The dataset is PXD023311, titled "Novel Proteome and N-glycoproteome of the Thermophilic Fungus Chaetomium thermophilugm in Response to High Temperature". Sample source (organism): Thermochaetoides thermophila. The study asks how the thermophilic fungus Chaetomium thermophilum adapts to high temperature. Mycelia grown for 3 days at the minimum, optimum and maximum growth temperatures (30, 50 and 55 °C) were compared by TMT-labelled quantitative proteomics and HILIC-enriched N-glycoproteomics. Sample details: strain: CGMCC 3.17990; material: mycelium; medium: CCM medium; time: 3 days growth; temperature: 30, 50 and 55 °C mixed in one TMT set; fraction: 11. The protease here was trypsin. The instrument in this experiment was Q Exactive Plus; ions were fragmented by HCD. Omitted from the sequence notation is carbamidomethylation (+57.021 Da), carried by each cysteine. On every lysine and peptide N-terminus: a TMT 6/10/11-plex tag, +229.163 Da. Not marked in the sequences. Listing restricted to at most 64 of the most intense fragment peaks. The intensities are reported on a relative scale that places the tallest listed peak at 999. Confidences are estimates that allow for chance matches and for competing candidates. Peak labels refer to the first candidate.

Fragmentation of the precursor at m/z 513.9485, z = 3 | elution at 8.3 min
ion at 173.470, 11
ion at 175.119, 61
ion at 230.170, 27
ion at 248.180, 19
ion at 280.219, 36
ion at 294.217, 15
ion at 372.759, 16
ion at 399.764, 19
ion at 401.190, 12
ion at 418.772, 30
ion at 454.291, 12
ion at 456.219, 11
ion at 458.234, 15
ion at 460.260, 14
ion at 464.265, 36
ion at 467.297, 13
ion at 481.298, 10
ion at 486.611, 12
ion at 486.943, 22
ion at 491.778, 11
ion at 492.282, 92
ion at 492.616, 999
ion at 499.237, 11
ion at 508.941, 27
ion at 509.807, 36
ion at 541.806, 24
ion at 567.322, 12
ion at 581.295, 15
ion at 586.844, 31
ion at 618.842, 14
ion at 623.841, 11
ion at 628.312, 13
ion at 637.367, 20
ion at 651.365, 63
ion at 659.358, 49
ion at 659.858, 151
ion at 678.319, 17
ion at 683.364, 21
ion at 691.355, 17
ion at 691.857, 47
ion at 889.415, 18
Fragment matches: 175.119 y1 | 458.234 y4 | 678.319 y6 | 294.217 b1 2+ | 541.806 b5 2+ | 618.842 b7 2+ | 683.364 b8 2+ | 889.415 y8-CH4SO | 492.616 p-CH4SO 3+ | 230.170 whole tag
Potential peptides:
#1 KM(ox)QYGPGER	90%
Modified residues: oxidation on M2
Molecular formula: C61[13C]8H112N16[15N]2O19S
Precursor mass error: -2.9 ppm
Matched intensity: 58%
Backbone bonds with an ion: 5 of 8
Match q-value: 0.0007
From protein: Saccharopine dehydrogenase [NADP(+), L-glutamate-forming] (CTHT_0065790, G0SGC1)